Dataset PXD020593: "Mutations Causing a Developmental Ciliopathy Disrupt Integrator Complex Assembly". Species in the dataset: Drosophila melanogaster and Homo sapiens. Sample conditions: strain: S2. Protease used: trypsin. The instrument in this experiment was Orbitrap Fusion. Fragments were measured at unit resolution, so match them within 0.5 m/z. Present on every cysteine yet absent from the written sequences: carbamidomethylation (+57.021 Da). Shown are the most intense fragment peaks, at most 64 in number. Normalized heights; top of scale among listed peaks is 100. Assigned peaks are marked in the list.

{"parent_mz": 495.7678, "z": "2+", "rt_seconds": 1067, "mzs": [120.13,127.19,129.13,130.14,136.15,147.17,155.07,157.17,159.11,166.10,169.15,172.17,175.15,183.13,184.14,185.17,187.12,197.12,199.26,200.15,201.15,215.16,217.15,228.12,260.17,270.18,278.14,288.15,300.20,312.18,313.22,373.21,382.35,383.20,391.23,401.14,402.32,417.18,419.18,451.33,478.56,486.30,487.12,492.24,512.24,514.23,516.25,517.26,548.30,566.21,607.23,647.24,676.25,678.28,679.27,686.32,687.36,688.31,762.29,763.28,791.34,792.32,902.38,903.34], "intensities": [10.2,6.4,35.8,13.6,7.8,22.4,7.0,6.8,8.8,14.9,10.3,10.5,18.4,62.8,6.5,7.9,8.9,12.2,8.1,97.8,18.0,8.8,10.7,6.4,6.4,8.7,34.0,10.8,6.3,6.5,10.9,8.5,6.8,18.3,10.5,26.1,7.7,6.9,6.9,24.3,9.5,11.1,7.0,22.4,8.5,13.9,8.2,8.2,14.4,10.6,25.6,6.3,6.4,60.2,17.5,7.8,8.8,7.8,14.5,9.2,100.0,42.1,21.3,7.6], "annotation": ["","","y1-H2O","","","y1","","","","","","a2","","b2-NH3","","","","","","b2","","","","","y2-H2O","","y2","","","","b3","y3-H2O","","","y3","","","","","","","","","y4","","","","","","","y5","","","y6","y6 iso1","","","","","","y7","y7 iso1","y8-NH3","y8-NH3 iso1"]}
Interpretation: AQLADTIMK
Conf.: 0.99
Modifications: none; Precursor mass error: -0.5 ppm; Intensity explained: 56%; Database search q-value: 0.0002; From protein: Histone deacetylase complex subunit SAP30 homolog (Sap30, Q9VXB3); Protein positions: 127-135; Protein's organism: Drosophila melanogaster